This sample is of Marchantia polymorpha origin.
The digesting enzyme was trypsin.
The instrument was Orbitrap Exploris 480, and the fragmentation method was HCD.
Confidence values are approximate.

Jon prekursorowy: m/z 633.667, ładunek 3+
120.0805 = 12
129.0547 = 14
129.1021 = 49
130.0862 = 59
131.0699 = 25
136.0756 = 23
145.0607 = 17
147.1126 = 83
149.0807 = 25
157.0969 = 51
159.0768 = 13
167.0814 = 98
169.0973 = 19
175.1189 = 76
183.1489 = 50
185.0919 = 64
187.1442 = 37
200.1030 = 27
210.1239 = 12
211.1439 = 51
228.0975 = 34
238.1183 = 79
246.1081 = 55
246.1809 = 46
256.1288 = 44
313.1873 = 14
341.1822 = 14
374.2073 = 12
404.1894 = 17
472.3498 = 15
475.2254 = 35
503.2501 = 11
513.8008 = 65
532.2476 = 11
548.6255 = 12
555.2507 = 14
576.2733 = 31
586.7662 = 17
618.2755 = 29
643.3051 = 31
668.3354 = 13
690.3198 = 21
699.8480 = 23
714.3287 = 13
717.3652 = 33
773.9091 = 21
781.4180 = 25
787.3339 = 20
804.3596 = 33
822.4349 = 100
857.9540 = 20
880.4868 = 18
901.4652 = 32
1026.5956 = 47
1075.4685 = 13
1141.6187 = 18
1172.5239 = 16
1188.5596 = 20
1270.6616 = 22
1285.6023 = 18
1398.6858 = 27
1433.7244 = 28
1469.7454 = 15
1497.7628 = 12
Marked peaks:
147.1126 → y_1
246.1809 → y_2
472.3498 → y_4
1026.5956 → y_9
513.8008 → y_9^2
1141.6187 → y_10
1270.6616 → y_11
1433.7244 → y_12
717.3652 → y_12^2
773.9091 → y_13^2
822.4349 → y_14^2
548.6255 → y_14^3
857.9540 → y_15^2
901.4652 → y_16^2
185.0919 → b_2
256.1288 → b_3
714.3287 → b_13^2
129.1021 → y_1-H2O
130.0862 → y_1-NH3
167.0814 → b_2-H2O
238.1183 → b_3-H2O
157.0969 → a_2
159.0768 → SA internal
169.0973 → AP internal
183.1489 → PL-CO internal
211.1439 → PL internal
374.2073 → PLY internal
503.2501 → PLYE internal
555.2507 → PERGD internal
618.2755 → PLYED internal
668.3354 → PERGDL internal
136.0756 → imm(Y)
First choice: PSAPLYEDPERGDLLVK
Assignment confidence: 0.99
Modifications: none; Formula: C85H135N21O28; Calculated mass: 1897.9785 Da; Cleavages seen: 11 of 16; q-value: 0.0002; Source protein: LysM domain-containing protein (AXG93_4448s1050, A0A176VD03); Residues: 341-357; Precursor neutral mass: 1897.979 Da; Order not fixed by the main ion series: P9-D13